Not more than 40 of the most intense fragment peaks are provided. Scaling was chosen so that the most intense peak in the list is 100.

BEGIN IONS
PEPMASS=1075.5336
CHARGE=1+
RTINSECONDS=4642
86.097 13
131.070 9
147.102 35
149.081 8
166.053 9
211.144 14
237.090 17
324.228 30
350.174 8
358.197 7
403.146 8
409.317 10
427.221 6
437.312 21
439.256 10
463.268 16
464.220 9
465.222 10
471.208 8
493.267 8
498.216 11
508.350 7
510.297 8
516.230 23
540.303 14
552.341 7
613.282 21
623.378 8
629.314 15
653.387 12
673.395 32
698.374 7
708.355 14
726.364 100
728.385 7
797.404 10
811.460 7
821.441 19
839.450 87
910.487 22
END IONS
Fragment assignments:
m/z 166.05: y1
m/z 237.09: y2
m/z 350.17: y3
m/z 673.40: y6
m/z 403.15: b4
m/z 613.28: b6
m/z 726.36: b7
m/z 839.45: b8
m/z 910.49: b9
m/z 708.36: b7-H2O
m/z 821.44: b8-H2O
m/z 698.37: a7
m/z 811.46: a8
m/z 211.14: int. PL
m/z 324.23: int. PLL
m/z 427.22: int. TDPL
m/z 437.31: int. PLLI
m/z 439.26: int. DPLL
m/z 508.35: int. PLLIA
m/z 86.10: immonium L/I
Peptide matches:
  GETDPLLIAM(ox), 0.99
Mods: oxidation on M10 | Chemical formula: C46H78N10O17S | Calculated mass: 1074.5267 Da | Explained intensity: 66% | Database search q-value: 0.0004 | From protein: DNA-directed RNA polymerases I, II, and III subunit RPABC2 (POLR2F, P61218) | Protein positions: 85-94 | Taxon: Homo sapiens | Neutral mass: 1074.526 Da

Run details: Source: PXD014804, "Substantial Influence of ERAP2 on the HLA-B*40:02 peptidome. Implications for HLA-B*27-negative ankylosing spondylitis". The sample originates from Homo sapiens. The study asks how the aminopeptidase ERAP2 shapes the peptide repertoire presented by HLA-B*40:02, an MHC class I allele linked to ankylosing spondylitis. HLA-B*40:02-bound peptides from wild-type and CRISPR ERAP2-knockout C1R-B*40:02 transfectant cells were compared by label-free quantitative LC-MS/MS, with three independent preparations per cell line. No protease step here; the peptides were measured undigested. The peptide ions were fragmented by HCD; the mass spectrometer was Q Exactive.